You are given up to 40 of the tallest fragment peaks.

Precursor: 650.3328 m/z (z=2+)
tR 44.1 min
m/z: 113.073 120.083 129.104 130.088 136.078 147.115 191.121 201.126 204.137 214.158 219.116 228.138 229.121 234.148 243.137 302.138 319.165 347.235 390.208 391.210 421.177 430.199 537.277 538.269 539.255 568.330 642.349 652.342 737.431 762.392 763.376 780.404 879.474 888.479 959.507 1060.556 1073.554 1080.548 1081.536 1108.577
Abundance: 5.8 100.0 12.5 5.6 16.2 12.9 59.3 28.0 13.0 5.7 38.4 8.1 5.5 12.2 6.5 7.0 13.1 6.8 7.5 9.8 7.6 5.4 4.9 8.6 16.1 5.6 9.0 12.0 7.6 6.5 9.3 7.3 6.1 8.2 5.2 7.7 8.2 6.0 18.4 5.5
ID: FASDVQLGYNGK with an M+1 precursor
Conf.: 0.85
Competing matches: none found
Mods: none
Molecular formula: C58H87N15O19
Monoisotopic mass: 1297.6303 Da
Matched intensity: 58%
Measured neutral mass: 1298.651 Da (M+1 peak)
Peaks accounted for: 120.083 (imm. F), 129.104 (y1-H2O), 130.088 (y1-NH3), 136.078 (imm. Y), 147.115 (y1), 191.121 (a2), 204.137 (y2), 219.116 (b2), 228.138 (internal-VQ), 302.138 (internal-SDV), 390.208 (y7 2+), 421.177 (b4), 430.199 (internal-SDVQ), 538.269 (y5), 762.392 (y7-NH3), 1080.548 (y10)

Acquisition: The sample: material: bacterial cells; medium: meat simulation medium; time: exponential growth phase. The peptides result from digestion with trypsin. How were the spectra acquired? On Q Exactive HF-X, using HCD.